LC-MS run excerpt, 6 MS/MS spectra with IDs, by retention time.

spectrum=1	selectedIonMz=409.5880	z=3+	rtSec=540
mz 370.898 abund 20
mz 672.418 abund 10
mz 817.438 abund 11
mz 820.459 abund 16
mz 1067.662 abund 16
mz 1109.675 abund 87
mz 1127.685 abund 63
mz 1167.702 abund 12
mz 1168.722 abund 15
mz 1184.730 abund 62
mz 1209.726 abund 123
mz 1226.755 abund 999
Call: RLREEIRRV - 90%
Mods: none
Order taken from the database: R1-E4, E5-R8
Fragment matches:
y5: 672.418
b8: 1109.675
p: 1226.755

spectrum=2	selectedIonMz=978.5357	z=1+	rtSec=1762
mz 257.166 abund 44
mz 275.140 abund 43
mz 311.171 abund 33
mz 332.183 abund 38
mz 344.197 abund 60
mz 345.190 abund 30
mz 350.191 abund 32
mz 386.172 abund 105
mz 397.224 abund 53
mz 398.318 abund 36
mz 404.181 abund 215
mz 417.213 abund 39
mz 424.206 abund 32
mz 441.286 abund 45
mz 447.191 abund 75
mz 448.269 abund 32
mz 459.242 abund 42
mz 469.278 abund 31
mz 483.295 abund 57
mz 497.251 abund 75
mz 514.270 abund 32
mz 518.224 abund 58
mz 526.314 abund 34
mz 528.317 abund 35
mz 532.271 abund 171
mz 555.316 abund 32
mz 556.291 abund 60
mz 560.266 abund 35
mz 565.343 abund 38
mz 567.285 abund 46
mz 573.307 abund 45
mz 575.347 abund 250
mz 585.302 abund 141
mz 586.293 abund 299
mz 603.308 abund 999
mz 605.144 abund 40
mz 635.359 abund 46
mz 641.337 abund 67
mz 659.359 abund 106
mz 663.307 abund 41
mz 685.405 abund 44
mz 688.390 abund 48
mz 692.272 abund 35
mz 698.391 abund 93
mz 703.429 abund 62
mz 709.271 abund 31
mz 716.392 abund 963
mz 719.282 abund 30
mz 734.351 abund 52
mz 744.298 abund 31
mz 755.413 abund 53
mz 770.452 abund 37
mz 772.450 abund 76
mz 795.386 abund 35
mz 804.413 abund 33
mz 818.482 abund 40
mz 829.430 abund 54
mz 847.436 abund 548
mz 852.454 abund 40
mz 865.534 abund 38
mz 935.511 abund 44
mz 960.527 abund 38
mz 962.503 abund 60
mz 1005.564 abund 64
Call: TSSQKALML - 99%
Mods: none
Order taken from the database: T1-S3
Fragment matches:
SQK internal: 344.197
b4-H2O: 386.172
b4: 404.181
QKAL internal: 441.286
b5-H2O: 514.270
b5: 532.271
y5: 575.347
b6-H2O: 585.302
b6-NH3: 586.293
b6: 603.308
a7: 688.390
b7-H2O: 698.391
y6: 703.429
b7: 716.392
y7-H2O: 772.450
b8-H2O: 829.430
b8: 847.436
p-H2O: 960.527

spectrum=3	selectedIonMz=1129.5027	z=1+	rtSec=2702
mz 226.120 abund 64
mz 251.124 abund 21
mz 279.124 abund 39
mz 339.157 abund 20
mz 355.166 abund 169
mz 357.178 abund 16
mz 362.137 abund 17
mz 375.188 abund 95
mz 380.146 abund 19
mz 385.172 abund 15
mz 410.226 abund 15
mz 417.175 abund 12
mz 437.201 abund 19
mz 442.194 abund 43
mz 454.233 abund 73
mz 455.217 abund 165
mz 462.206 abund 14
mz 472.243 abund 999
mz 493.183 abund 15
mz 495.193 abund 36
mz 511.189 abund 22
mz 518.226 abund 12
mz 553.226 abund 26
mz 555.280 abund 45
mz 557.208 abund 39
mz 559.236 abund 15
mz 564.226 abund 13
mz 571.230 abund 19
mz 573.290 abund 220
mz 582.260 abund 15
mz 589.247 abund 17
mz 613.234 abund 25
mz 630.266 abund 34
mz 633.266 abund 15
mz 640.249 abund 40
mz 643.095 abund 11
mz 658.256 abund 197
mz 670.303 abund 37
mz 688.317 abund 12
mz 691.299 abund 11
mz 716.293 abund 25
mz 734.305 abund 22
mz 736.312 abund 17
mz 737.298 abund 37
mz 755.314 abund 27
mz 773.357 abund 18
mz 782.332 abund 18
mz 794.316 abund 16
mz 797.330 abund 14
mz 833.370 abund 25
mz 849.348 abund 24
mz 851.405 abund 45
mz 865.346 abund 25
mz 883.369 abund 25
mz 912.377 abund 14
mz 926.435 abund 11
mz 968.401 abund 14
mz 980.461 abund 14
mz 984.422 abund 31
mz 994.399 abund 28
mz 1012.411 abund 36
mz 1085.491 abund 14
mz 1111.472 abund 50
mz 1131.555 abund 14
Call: FMYDTPQEV - 99%
Mods: none
Order taken from the database: F1-Y3
Fragment matches:
PQ internal: 226.120
a2: 251.124
PQE internal: 355.166
y3-H2O: 357.178
YDT-H2O internal: 362.137
y3: 375.188
YDT internal: 380.146
DTPQ internal: 442.194
y4-H2O: 454.233
y4-NH3: 455.217
y4: 472.243
MYDT internal: 511.189
y5-H2O: 555.280
b4: 557.208
y5: 573.290
a5: 630.266
b5-H2O: 640.249
b5: 658.256
y6-H2O: 670.303
y6: 688.317
b6-H2O: 737.298
b6: 755.314
y7-H2O: 833.370
b7: 883.369
a8: 984.422
b8-H2O: 994.399
b8: 1012.411
p-H2O: 1111.472

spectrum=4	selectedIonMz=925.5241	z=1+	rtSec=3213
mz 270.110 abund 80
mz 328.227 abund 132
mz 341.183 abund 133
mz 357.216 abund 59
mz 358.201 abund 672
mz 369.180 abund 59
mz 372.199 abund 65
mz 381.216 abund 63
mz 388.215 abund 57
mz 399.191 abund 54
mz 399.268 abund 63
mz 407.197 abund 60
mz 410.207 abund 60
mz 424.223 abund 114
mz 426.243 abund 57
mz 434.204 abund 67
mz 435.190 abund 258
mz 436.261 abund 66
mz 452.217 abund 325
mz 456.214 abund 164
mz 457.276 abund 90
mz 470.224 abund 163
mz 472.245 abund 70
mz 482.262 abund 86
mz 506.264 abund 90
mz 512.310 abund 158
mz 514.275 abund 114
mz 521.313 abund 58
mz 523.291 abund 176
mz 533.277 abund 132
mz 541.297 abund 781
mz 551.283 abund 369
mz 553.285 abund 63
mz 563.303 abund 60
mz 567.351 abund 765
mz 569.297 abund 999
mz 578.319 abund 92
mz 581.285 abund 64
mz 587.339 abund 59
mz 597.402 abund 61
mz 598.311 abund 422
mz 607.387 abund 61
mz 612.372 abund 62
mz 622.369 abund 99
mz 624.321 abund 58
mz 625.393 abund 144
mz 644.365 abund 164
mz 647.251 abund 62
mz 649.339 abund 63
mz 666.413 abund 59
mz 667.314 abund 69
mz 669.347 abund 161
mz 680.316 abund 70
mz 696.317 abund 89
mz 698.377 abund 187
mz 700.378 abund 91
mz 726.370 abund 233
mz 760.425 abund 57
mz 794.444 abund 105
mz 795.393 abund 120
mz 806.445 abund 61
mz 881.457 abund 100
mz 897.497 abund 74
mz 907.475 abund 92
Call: MQVPAAPVI - 99%
Mods: none
Order taken from the database: M1-Q2, P7-V8
Fragment matches:
y3: 328.227
y4: 399.268
b4: 456.214
y6: 567.351
b6-NH3: 581.285
b6: 598.311
y7: 666.413
b8: 794.444
p-H2O: 907.475

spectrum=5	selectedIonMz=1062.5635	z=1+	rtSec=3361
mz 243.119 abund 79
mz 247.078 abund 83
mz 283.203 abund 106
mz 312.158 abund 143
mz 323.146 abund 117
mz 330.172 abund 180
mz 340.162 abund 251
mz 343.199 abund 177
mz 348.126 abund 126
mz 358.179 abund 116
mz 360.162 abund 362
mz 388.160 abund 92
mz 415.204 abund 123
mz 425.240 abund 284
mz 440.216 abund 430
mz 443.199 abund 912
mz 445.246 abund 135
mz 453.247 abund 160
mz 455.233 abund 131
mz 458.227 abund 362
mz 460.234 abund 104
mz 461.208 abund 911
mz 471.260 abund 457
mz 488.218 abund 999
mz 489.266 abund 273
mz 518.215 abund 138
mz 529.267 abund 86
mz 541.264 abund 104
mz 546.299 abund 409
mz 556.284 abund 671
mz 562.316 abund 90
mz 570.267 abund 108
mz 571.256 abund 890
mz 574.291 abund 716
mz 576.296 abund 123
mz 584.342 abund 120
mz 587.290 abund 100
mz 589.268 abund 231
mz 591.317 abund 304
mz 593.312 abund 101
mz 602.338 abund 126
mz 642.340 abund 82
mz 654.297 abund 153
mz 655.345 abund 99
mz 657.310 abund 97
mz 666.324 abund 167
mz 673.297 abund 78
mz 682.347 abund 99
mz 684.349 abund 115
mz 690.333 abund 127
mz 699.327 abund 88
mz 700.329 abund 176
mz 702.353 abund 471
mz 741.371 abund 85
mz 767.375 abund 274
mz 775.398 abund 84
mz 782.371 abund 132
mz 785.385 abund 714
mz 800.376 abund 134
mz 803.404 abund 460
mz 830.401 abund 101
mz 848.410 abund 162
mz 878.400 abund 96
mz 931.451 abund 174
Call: TIMDLQTQL - 99%
Mods: none
Order taken from the database: T1-I2, M3-D4
Fragment matches:
MD internal: 247.078
y3-H2O: 343.199
IMD internal: 360.162
b4-H2O: 443.199
DLQT internal: 458.227
b4: 461.208
y4-H2O: 471.260
MDLQ internal: 488.218
y4: 489.266
a5: 546.299
b5-H2O: 556.284
b5: 574.291
y5-H2O: 584.342
y5: 602.338
b6-H2O: 684.349
y6-NH3: 700.329
b6: 702.353
a7: 775.398
b7-H2O: 785.385
b7: 803.404
y7-H2O: 830.401
y7: 848.410
b8: 931.451

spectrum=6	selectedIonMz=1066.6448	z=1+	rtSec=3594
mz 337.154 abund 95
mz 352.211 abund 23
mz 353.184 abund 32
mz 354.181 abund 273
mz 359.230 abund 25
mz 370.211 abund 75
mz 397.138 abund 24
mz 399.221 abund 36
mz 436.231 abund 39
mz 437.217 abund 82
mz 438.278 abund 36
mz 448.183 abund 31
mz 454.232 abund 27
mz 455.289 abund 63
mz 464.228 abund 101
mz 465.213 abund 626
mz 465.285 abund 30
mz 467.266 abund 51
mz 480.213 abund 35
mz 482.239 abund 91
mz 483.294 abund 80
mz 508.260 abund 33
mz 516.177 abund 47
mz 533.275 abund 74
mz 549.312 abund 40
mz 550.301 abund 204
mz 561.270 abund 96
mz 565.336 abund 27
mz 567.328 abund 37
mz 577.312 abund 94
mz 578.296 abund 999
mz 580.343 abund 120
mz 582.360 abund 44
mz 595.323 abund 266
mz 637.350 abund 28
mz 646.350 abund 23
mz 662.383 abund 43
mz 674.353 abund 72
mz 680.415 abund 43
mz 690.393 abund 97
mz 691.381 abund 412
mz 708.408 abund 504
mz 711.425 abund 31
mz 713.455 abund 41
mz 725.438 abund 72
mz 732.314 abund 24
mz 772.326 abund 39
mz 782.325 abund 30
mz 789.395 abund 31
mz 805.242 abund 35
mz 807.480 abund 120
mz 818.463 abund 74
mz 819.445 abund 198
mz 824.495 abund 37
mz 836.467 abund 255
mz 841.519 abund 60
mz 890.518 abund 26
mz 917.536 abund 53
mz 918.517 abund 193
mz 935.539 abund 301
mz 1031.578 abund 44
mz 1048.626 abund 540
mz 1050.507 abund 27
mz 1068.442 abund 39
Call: QPQQLLQVL - 99%
Mods: none
Order taken from the database: Q1-P2
Fragment matches:
b3: 354.181
y3: 359.230
QQL internal: 370.211
y4-NH3: 455.289
b4-H2O: 464.228
b4-NH3: 465.213
PQQL internal: 467.266
b4: 482.239
QQLL internal: 483.294
a5: 567.328
b5-H2O: 577.312
b5-NH3: 578.296
PQQLL internal: 580.343
b5: 595.323
a6: 680.415
b6-H2O: 690.393
b6-NH3: 691.381
b6: 708.408
y6: 713.455
b7-H2O: 818.463
b7-NH3: 819.445
y7-NH3: 824.495
b7: 836.467
y7: 841.519
b8-NH3: 918.517
b8: 935.539
p-H2O: 1048.626

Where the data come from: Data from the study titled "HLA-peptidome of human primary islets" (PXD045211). In terms of species, the sample is from Homo sapiens. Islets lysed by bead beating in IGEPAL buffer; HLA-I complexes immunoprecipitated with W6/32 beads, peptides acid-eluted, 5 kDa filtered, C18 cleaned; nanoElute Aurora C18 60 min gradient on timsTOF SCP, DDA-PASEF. The sample: material: pancreatic islets; clinical group: non-diabetic donor; treatment: none (untreated); extract: HLA class I-bound peptides (W6/32 immunoprecipitation). No protease step here; the peptides were measured undigested. The experiment used timsTOF SCP as its mass spectrometer.